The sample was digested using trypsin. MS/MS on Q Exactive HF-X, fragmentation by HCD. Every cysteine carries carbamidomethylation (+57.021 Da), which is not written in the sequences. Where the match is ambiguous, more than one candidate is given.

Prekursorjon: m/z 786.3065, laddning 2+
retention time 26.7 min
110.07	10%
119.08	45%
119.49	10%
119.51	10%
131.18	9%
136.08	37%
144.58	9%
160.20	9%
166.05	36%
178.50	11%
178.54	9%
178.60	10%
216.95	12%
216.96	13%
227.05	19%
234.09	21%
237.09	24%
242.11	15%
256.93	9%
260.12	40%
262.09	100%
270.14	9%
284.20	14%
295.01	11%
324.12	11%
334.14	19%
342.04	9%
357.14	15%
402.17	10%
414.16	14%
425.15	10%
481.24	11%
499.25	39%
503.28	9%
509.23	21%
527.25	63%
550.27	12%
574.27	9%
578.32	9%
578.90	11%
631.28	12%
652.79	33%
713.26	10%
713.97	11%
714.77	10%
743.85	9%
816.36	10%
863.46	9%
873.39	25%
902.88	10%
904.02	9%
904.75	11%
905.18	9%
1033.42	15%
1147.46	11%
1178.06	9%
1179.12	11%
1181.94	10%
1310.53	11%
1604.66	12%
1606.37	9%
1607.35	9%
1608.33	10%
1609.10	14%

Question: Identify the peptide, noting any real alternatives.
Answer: TCYNCGGQGHISAM[Oxidation] (confidence 99%)

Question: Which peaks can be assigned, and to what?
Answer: 262.09 b2, 260.12 y3-CH4SO, 136.08 immonium Y, 166.05 y1, 873.39 y9, 237.09 y2, 234.09 a2, 1033.42 y10, 631.28 y6, 1147.46 y11, 1310.53 y12, 324.12 y3, 816.36 y8, 110.07 immonium H, 425.15 b3, 574.27 y5

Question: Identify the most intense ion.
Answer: m/z 262.09 corresponds to b2, i.e. the first 2 residues (TC), charge 1+.